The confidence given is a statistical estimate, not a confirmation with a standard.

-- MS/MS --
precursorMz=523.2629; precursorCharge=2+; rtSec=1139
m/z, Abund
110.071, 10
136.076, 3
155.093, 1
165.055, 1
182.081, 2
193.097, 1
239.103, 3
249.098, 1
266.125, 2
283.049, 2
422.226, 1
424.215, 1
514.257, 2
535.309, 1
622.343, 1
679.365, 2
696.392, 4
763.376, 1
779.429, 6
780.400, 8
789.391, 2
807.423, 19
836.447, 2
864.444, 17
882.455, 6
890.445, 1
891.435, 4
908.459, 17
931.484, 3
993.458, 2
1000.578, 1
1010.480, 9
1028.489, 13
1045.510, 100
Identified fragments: 182.081 is y1, 239.103 is y2, 780.400 is y7, 908.459 is y8, 266.125 is b2, 422.226 is b3, 535.309 is b4, 622.343 is b5, 679.365 is b6, 807.423 is b7, 864.444 is b8, 763.376 is y7-17, 890.445 is y8-18, 891.435 is y8-17, 249.098 is b2-17, 424.215 is b8-17(2+), 779.429 is a7, 836.447 is a8, 514.257 is prec-18(2+), 110.071 is imm H, 136.076 is imm Y
Peptide: HQRLSGQGY - high
Molecular formula: C44H68N16O14
Explained intensity: 43%
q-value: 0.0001
Source protein: Serine palmitoyltransferase 1 (SPTLC1, O15269)
Protein positions: 327-335
Order not fixed by the main ion series: none

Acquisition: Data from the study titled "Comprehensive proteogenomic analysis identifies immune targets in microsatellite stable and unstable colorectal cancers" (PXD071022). The sample analysed here came from Homo sapiens. Sample conditions: material: primary tumor tissue (colon); clinical group: colorectal adenocarcinoma; extract: HLA class I peptides (W6/32 immunoprecipitation). No protease step here; the peptides were measured undigested. Instrument | Orbitrap Ascend.